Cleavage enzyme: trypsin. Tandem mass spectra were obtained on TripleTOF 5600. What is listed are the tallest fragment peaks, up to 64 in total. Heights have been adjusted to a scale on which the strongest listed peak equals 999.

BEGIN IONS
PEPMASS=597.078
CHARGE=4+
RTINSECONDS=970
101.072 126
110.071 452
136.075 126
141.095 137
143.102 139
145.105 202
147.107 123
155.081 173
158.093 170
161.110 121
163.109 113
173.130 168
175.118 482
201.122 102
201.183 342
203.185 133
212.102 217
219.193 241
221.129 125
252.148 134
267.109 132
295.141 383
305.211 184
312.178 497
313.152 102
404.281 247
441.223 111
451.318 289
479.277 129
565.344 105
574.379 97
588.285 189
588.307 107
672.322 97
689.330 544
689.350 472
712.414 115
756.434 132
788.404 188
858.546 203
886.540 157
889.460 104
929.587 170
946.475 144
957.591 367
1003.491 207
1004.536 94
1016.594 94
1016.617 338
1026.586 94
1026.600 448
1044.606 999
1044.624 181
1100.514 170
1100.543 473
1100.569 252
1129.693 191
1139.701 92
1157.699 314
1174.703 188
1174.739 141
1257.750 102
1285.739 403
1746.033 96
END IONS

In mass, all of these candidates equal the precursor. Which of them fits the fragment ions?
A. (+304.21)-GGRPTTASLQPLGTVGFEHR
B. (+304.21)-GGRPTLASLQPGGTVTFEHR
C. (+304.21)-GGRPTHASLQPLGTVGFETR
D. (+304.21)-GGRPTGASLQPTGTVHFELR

The answer is B, (+304.21)-GGRPTLASLQPGGTVTFEHR.

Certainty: near certain
Peak labels: immonium Q = 101.07, immonium H = 110.07, internal PG = 155.08, y1-NH3 = 158.09, y1 = 175.12, internal SL = 201.12, internal PGG = 212.10, internal EH = 267.11, whole tag = 305.21, y2 = 312.18, internal PGGT = 313.15, y3 = 441.22, y4 = 588.29, y5-NH3 = 672.32, y5 = 689.33, b5-NH3 = 756.43, y6 = 788.40, a6 = 858.55, b6 = 886.54, y7 = 889.46, a7 = 929.59, y8 = 946.48, b7 = 957.59, y9 = 1003.49, a8 = 1016.62, b8-H2O = 1026.60, b8 = 1044.61, y10 = 1100.54, a9 = 1129.69, b9-H2O = 1139.70, b9 = 1157.70, a10 = 1257.75, b10 = 1285.74